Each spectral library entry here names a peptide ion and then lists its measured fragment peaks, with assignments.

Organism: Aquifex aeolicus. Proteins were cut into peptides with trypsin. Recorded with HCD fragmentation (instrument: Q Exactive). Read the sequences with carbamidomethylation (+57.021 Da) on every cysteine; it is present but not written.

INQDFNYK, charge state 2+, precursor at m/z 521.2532
1) 150.045 : 410
2) 151.042 : 616
3) 167.055 : 2791
4) 168.055 : 630
5) 169.051 : 831
6) 175.119 : 450
7) 183.113 : 756
8) 197.128 : 474
9) 200.140 : 380 a2+
10) 211.107 : 606 b2-NH3+
11) 215.139 : 1119
12) 221.084 : 296
13) 223.063 : 659
14) 224.064 : 262
15) 225.042 : 402
16) 225.062 : 243
17) 225.123 : 306
18) 228.134 : 815 b2+
19) 239.095 : 814
20) 241.093 : 560
21) 243.108 : 312
22) 243.134 : 300
23) 246.181 : 284
24) 260.197 : 269
25) 262.118 : 295
26) 281.051 : 915
27) 282.050 : 405
28) 283.050 : 1191
29) 299.062 : 7671
30) 301.059 : 10000
31) 310.176 : 910 y2+
32) 344.976 : 1141
33) 346.974 : 2556
34) 359.029 : 587
35) 360.029 : 616
36) 361.026 : 2006
37) 377.144 : 288 int(DFN)
38) 391.198 : 661
39) 407.193 : 391 y3-NH3+
40) 415.036 : 547
41) 416.036 : 594
42) 417.035 : 3831
43) 424.220 : 962 y3+
44) 447.194 : 455
45) 447.688 : 544
46) 488.179 : 273
47) 554.257 : 898 y4-NH3+
48) 565.758 : 264
49) 571.287 : 1511 y4+
50) 609.337 : 623
51) 648.273 : 452
52) 651.267 : 647
53) 668.299 : 1548 y5-H2O+
54) 686.314 : 1765 y5+
55) 715.310 : 238 b6-NH3+
56) 782.315 : 372
57) 795.342 : 428
58) 796.354 : 526
59) 797.347 : 1262 y6-NH3+
60) 799.339 : 1407
61) 814.373 : 1420 y6+
62) 894.372 : 688
63) 911.388 : 1239 y7-NH3+
64) 928.416 : 2810 y7+
Estimated probability: 0.99

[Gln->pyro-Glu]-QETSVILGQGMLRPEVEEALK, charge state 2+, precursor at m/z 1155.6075
1) 260.196 : 3942 y2+
2) 263.138 : 1547
3) 331.234 : 3052 y3+
4) 342.131 : 1378 b3+
5) 376.223 : 1329
6) 385.255 : 4743
7) 393.141 : 1413
8) 411.151 : 4148 b4-H2O+
9) 429.158 : 2051 b4+
10) 460.275 : 2137 y4+
11) 482.224 : 1803
12) 500.237 : 1409 a5+
13) 510.219 : 10000 b5-H2O+
14) 528.229 : 9090 b5+
15) 589.319 : 1266 y5+
16) 641.312 : 8661 b6+
17) 691.372 : 994
18) 711.378 : 3003
19) 754.394 : 2247 b7+
20) 778.912 : 2388 y14++
21) 825.423 : 2885
22) 835.451 : 2606 y15++
23) 836.441 : 1095
24) 891.998 : 2603 y16++
25) 914.482 : 3307 y8+
26) 940.438 : 3089
27) 996.493 : 1620 b10+
28) 1035.550 : 992 y19++
29) 1070.584 : 1447 y9+
30) 1126.528 : 2556
31) 1146.599 : 1243 prec-H2O++
32) 1147.093 : 3201 prec-NH3++
33) 1148.069 : 1772
34) 1183.668 : 1008 y10+
35) 1226.580 : 1424
36) 1240.570 : 7048
37) 1297.622 : 2068
38) 1339.669 : 1000
39) 1353.655 : 4202
40) 1371.739 : 3541 y12+
41) 1396.736 : 3950 b13+
42) 1398.709 : 1034
43) 1410.709 : 2273
44) 1466.738 : 1540
45) 1482.745 : 1068 y13-NH3+
46) 1499.787 : 1194 y13+
47) 1507.639 : 1046
48) 1523.777 : 1493
49) 1553.768 : 1865
50) 1556.810 : 7380 y14+
51) 1622.810 : 1339 b15+
52) 1667.809 : 2531
53) 1669.893 : 6144 y15+
54) 1721.870 : 1048 b16+
55) 1722.894 : 1260
56) 1782.980 : 2426 y16+
57) 1783.954 : 2105
58) 1830.857 : 1205
59) 1850.938 : 1888 b17+
60) 1851.915 : 1547
61) 1980.006 : 2334 b18+
62) 1980.961 : 2513
63) 2050.991 : 3364 b19+
64) 2164.109 : 3061 b20+
Estimated probability: 0.99